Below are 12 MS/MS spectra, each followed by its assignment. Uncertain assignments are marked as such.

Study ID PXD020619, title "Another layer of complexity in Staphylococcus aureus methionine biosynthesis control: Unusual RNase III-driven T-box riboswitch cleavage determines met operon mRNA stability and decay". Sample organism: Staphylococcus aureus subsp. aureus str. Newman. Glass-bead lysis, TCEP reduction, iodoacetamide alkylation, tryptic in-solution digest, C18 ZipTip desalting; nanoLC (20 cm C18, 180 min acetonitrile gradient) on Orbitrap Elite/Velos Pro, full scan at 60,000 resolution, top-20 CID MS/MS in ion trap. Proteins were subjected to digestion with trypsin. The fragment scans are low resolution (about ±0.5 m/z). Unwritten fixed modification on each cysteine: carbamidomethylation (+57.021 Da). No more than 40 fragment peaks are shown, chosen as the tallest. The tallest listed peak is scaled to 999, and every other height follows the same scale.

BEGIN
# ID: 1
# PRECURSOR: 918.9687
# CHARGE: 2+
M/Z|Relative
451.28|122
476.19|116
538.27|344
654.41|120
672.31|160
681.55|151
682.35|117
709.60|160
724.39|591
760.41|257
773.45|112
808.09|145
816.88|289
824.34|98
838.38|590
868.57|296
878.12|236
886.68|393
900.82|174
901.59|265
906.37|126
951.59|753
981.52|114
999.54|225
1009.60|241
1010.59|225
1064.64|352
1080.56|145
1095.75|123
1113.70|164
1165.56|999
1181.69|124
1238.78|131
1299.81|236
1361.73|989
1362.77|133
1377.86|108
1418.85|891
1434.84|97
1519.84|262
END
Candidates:
* GM[Oxidation]LTGPVTILNWSFER [high]
PTMs: oxidation on M2
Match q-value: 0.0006
Precursor neutral mass: 1835.923 Da
Peaks accounted for:
451.28 → y3
538.27 → y4
724.39 → y5
838.38 → y6
951.59 → y7
1064.64 → y8
1165.56 → y9
1361.73 → y11
681.55 → y11 2+
1418.85 → y12
1519.84 → y13
760.41 → y13 2+
816.88 → y14 2+
476.19 → b5
672.31 → b7
773.45 → b8
886.68 → b9
999.54 → b10
1113.70 → b11
1299.81 → b12
808.09 → y14-H2O 2+
654.41 → b7-H2O
868.57 → b9-H2O
981.52 → b10-H2O
1095.75 → b11-H2O
1362.77 → y11 13C

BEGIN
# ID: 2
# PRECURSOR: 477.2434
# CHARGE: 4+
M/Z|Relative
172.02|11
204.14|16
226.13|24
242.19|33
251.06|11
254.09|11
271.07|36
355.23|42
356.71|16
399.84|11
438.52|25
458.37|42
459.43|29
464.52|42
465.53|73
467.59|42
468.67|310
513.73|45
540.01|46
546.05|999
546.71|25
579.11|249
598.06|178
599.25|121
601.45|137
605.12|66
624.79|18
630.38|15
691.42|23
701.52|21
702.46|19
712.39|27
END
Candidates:
* NGVGRPEGIVVHDTANDR [high]
PTMs: none
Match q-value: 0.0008
Precursor neutral mass: 1904.944 Da
Peaks accounted for:
691.42 → y6
513.73 → y9 2+
546.05 → y15 3+
579.11 → y16 3+
598.06 → y17 3+
271.07 → b3

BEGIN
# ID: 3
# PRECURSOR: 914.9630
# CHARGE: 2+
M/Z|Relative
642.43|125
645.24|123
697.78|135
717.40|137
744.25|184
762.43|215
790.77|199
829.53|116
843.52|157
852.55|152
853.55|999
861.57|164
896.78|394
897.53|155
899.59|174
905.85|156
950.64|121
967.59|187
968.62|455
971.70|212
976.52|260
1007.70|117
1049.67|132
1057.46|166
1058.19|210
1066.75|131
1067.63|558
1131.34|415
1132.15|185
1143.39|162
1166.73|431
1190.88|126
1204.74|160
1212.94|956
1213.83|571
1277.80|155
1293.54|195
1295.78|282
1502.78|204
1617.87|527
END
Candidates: no peptide assigned
Precursor neutral mass: 1827.911 Da

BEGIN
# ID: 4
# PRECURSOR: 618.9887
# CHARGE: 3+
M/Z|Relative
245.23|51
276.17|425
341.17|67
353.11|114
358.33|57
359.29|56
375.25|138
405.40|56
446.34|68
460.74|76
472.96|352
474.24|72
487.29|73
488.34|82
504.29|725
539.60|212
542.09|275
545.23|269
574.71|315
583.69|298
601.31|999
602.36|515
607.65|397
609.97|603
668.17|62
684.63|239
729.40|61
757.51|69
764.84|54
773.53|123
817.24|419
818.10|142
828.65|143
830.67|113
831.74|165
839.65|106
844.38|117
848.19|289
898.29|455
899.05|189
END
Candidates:
* M[Oxidation]QVLLDDLSKTDGLYK [low]
Precursor neutral mass: 1853.944 Da
Peaks accounted for:
684.63 → y12 2+
276.17 → b2
375.25 → b3
488.34 → b4
601.31 → b5
472.96 → b8 2+
773.53 → b14 2+
405.40 → y3-H2O
358.33 → b3-NH3
602.36 → b5 13C

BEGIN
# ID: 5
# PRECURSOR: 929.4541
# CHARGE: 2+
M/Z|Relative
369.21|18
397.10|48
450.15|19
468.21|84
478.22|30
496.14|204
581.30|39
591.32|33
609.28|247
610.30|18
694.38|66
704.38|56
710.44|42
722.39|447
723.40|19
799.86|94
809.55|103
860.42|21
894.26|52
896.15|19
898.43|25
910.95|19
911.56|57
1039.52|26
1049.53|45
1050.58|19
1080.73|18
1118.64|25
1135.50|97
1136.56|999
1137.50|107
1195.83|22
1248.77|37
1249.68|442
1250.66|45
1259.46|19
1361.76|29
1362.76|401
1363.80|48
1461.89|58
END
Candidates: none found
Precursor neutral mass: 1856.894 Da

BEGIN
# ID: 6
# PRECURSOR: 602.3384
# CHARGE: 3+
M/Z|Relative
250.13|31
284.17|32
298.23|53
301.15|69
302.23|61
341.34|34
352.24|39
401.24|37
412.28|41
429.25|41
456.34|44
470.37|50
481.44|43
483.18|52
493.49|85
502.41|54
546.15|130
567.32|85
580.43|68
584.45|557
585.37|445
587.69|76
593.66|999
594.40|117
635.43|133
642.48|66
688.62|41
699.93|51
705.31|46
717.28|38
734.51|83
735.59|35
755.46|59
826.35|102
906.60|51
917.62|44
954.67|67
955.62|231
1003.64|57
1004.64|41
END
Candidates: none found
Precursor neutral mass: 1803.993 Da

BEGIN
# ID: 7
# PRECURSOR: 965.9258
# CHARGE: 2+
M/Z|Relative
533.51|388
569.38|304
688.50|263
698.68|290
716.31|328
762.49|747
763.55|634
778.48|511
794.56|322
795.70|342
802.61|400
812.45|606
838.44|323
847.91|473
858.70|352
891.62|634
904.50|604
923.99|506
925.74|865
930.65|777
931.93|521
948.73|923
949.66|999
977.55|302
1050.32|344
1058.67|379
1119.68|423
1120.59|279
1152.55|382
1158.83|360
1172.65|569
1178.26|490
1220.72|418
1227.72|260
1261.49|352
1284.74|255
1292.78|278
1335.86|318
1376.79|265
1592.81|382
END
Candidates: not identified
Precursor neutral mass: 1929.837 Da

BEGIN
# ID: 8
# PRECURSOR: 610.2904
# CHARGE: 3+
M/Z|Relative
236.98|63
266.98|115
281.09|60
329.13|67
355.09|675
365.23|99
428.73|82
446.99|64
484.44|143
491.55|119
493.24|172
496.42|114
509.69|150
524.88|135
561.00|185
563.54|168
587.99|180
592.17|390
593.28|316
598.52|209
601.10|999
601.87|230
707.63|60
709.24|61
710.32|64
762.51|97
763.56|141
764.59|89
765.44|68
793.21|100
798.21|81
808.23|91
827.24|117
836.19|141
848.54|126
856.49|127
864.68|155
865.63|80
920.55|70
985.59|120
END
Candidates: no reliable match
Precursor neutral mass: 1827.849 Da

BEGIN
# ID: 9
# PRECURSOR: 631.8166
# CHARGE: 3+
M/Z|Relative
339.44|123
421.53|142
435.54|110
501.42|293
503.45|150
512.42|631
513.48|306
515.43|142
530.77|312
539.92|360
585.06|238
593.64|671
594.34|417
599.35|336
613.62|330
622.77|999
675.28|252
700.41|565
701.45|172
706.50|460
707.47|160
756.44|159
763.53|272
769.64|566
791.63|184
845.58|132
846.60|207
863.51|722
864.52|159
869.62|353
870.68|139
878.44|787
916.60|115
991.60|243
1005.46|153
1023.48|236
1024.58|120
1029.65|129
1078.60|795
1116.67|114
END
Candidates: none found
Precursor neutral mass: 1892.428 Da

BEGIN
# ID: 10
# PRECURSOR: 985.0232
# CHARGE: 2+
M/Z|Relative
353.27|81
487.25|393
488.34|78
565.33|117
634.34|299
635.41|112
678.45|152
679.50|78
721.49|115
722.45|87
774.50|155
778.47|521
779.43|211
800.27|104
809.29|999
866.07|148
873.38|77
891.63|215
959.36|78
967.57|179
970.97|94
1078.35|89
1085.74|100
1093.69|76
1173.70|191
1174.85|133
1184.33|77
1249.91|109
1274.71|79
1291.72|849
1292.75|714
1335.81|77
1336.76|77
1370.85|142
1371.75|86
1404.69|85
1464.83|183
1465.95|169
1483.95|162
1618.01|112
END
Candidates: unknown
Precursor neutral mass: 1968.032 Da

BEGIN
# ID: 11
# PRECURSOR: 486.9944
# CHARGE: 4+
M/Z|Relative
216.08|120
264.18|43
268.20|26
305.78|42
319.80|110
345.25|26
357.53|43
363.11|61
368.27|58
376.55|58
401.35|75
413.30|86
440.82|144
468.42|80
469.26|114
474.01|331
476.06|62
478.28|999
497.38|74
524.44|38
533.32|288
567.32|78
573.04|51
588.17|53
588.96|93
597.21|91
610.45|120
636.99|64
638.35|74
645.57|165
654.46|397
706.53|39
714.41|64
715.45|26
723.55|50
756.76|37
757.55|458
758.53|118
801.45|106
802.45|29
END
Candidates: unassigned
Precursor neutral mass: 1943.948 Da

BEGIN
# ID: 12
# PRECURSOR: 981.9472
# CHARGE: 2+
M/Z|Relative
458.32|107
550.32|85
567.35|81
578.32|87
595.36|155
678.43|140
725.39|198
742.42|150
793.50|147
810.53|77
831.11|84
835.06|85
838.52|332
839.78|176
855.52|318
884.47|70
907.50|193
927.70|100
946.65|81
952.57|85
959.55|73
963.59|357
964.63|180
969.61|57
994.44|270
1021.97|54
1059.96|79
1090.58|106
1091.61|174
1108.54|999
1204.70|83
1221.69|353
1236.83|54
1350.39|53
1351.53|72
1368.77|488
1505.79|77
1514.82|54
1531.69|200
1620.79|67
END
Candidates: unassigned
Precursor neutral mass: 1961.880 Da